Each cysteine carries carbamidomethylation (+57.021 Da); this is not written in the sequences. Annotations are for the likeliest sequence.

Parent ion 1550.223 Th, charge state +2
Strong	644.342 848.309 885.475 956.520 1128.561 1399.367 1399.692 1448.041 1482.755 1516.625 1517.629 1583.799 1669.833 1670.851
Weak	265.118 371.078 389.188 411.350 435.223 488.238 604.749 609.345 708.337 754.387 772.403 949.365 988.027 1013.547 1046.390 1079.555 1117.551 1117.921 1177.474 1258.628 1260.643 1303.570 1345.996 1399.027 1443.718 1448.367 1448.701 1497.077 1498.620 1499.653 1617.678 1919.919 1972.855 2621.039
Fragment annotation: 265.12 is y2-18, 389.19 is b3, 435.22 is y4-18, 644.34 is b6, 754.39 is b7-18, 772.40 is b7, 885.48 is b8, 956.52 is b9, 1013.55 is b10, 1128.56 is b11, 1482.76 is b15, 1498.62 is y14-18, 1516.63 is y14, 1517.63 is y14 13C, 1583.80 is b16, 1617.68 is y15
Candidates:
  MKEAALQIAGDPSGITPGDCSSLMSEIGTY, 90%
Chemical formula: C130H211N33O48S3
Backbone bonds with an ion: 9 of 29
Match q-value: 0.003
Specificity: one end was not made by the enzyme

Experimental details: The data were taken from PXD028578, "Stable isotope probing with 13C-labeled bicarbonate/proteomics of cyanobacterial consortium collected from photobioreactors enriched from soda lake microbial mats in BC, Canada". Sample conditions: organism: cyanobacterial consortium (Candidatus Phormidium alkaliphilum with heterotrophic bacteria); material: cell pellet; treatment: 13C-bicarbonate (2% 13C); setting: stirred photobioreactor, 16:8 h light:dark. Cleaved with trypsin. The mass spectrometer used was Q Exactive, with HCD as the fragmentation method.